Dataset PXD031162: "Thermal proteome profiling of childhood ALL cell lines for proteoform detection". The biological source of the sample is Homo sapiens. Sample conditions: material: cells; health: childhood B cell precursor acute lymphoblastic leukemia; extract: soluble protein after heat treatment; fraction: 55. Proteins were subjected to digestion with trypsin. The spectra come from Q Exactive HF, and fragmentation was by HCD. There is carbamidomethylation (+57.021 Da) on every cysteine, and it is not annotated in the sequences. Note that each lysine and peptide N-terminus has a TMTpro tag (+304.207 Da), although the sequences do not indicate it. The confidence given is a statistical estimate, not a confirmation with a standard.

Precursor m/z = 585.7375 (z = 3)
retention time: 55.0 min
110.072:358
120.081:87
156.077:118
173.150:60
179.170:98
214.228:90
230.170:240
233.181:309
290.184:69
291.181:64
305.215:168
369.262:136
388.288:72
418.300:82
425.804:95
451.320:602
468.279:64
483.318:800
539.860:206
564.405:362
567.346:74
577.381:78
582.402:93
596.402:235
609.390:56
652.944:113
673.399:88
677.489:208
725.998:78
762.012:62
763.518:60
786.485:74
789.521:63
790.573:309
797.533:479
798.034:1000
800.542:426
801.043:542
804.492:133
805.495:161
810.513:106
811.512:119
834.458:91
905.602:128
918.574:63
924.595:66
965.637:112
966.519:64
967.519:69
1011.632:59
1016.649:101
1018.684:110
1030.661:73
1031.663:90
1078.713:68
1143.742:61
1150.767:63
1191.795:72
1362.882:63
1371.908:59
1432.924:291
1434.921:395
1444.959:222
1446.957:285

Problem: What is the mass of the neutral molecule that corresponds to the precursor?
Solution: M = (m/z − 1.00728) × 3 = 1754.191 Da.

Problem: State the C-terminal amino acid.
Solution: K, lysine.

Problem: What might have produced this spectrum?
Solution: KIDILLK 0.99

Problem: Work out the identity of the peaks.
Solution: 451.320: y(1), 564.405: y(2), 677.489: y(3), 790.573: y(4), 905.602: y(5), 1018.684: y(6), 369.262: b(1)^2, 425.804: b(2)^2, 965.637: b(3), 483.318: b(3)^2, 1078.713: b(4), 539.860: b(4)^2, 1191.795: b(5), 596.402: b(5)^2, 652.944: b(6)^2, 305.215: intact tag

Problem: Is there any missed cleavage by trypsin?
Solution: Yes, 1: after K1.

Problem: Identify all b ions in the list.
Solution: b1, b2, b3, b4, b5 and b6.

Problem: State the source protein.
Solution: Ubiquitin-like protein ATG12 (ATG12, O94817), residues 54 to 60.

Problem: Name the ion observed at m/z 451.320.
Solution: At m/z 451.320 the ion is y(1), which denotes the last residue (K), charge 1+.